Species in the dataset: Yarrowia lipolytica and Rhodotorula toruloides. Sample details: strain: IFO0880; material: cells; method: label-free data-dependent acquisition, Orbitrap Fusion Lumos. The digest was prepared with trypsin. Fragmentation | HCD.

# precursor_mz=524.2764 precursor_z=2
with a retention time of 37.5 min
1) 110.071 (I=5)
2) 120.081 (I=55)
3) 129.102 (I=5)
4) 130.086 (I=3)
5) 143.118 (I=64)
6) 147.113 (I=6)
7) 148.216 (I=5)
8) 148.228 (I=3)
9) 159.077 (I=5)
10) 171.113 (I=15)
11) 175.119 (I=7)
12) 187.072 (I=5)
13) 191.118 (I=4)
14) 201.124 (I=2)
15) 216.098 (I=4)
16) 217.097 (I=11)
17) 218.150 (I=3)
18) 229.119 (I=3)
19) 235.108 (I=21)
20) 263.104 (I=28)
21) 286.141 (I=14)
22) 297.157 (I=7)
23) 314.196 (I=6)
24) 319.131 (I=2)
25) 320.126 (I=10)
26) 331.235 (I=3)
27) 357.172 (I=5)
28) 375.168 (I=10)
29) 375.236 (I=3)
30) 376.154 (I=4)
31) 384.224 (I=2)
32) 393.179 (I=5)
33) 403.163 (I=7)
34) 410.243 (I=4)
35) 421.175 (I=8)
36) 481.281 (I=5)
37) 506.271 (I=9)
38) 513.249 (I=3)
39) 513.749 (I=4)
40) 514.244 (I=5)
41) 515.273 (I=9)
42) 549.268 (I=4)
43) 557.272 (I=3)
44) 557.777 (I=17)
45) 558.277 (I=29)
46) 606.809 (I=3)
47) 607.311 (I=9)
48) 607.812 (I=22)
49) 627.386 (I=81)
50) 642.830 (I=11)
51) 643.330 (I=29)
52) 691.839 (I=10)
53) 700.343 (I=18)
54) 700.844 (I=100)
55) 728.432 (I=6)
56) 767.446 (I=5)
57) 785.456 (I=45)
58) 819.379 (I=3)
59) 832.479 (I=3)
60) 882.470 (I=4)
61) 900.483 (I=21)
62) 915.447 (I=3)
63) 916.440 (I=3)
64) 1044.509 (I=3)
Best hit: FDGTPAQLAK (near certain)
Modifications: none | Calculated mass: 1046.5397 Da | Explained intensity: 44% | Order not shown by the fragments: P5-Q7
What each peak is: 120.08 immonium F, 129.10 y1-H2O, 130.09 y1-NH3, 147.11 y1, 159.08 internal GT, 201.12 y2-NH3, 218.15 y2, 235.11 a2, 263.10 b2, 297.16 internal PAQ, 314.20 y6^2, 320.13 b3, 331.24 y3, 384.22 y8-H2O^2, 393.18 a4, 403.16 b4-H2O, 410.24 internal PAQL, 421.18 b4, 481.28 internal PAQLA, 515.27 prec-H2O^2, 627.39 y6, 728.43 y7, 767.45 y8-H2O, 785.46 y8, 882.47 y9-H2O, 900.48 y9